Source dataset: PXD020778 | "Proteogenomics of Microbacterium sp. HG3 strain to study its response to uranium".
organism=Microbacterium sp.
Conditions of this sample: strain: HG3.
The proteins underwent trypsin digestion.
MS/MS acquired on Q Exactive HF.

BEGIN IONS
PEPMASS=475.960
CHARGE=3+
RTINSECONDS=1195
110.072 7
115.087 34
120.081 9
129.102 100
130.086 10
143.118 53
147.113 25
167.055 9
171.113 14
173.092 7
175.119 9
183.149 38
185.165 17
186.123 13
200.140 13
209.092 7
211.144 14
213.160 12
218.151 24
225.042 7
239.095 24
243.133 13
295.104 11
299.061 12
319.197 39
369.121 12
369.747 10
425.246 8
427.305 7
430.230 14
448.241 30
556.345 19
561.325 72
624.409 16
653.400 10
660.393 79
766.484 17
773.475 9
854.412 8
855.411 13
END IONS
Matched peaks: 129.102 -> y1-H2O, 130.086 -> y1-NH3, 147.113 -> y1, 173.092 -> internal TA, 183.149 -> internal PI-CO, 185.165 -> internal IV-CO, 186.123 -> b2, 200.140 -> y2-H2O, 211.144 -> internal PI, 213.160 -> internal IV, 218.151 -> y2, 243.133 -> internal IE, 319.197 -> y3, 427.305 -> b4, 430.230 -> y4-H2O, 448.241 -> y4, 556.345 -> b5, 561.325 -> y5, 653.400 -> b6, 660.393 -> y6, 766.484 -> b7, 773.475 -> y7
Sequence: GKKIEPIVLETAK
Probability: 0.99
Mods: none
Formula: C65H116N16O19
Backbone bonds with an ion: 10 of 12